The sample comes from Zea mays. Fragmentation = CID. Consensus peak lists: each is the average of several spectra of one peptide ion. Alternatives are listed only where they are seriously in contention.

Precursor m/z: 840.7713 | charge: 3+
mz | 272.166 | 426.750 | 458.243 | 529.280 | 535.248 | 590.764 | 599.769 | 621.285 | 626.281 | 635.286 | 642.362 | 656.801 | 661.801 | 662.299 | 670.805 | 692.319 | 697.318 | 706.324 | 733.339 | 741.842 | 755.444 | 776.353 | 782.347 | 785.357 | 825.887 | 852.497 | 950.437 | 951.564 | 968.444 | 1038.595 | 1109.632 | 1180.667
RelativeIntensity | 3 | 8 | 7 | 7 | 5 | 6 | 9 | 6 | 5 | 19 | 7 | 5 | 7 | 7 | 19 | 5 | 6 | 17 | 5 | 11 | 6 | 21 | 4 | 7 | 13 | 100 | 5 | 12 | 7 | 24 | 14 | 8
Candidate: LSHSGWNSVTEAAAASVPLLAWPR [firm, 99%]
Mods: none
Molecular formula: C114H174N32O33
Calculated monoisotopic mass: 2519.2921 Da
Bond coverage: 15 of 23
Residues whose order the peaks leave open: L1-N7, S8-V9, P23-R24
Ion assignments:
852.497 y7
1038.595 y9
776.353 b16-H2O++
670.805 b13++
635.286 b12++
706.324 b14++
1109.632 y10
825.887 b17-H2O++
951.564 y8
741.842 b15++
599.769 b11++
426.750 y7++
1180.667 y11
968.444 b9
458.243 y3
785.357 b16++
662.299 b13-H2O++ M+1
642.362 y5
661.801 b13-H2O++
529.280 y4
590.764 b11-H2O++
697.318 b14-H2O++
755.444 y6
626.281 b12-H2O++
950.437 b9-H2O
535.248 b10++
782.347 b7
272.166 y2